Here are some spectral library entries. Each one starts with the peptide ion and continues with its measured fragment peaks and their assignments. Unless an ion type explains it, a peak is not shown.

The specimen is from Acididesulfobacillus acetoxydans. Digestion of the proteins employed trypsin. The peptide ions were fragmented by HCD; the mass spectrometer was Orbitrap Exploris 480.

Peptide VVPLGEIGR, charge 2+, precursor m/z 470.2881
102.0557  3 = Imm-E | 171.1503  43 = a2 | 175.1201  9 = y1 | 183.1501  44 = internal PL-28 | 199.1458  12 = b2
211.1455  21 = internal PL | 345.2273  11 = y3 | 371.2182  100 = y7^2 | 397.2133  3 = internal PLGE | 474.2688  4 = y4
531.2910  95 = y5 | 644.3768  54 = y6 | 741.4286  95 = y7
Estimated probability: 0.99

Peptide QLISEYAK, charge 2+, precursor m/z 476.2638
129.1031  45 = y1-18 | 130.0873  18 = y1-17 | 136.0769  31 = Imm-Y | 147.1136  35 = y1 | 214.1563  24 = a2
218.1515  17 = y2 | 242.1497  15 = b2 | 381.2145  22 = y3 | 467.2587  78 = precursor-18^2 | 510.2603  15 = y4
553.3040  18 = b5-18 | 597.2906  100 = y5 | 710.3750  66 = y6
Estimated probability: 0.99

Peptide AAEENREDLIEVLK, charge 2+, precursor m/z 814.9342
102.0557  13 = Imm-E | 129.1029  33 = y1-18 | 130.0871  17 = y1-17 | 147.1137  46 = y1 | 242.1888  12 = y2-18
260.1978  44 = y2 | 359.2668  26 = y3 | 488.3112  14 = y4 | 514.7345  23 = b9^2 | 571.2816  24 = b10^2
614.8488  10 = y10^2 | 635.8029  50 = b11^2 | 685.3432  8 = b12^2 | 714.4781  8 = y6 | 805.9193  20 = precursor-18^2
915.3842  31 = b8 | 1028.4739  53 = b9 | 1141.5508  33 = b10 | 1270.5917  100 = b11 | 1369.6716  66 = b12
1454.7542  8 = a13 | 1482.7513  34 = b13
Estimated probability: 0.99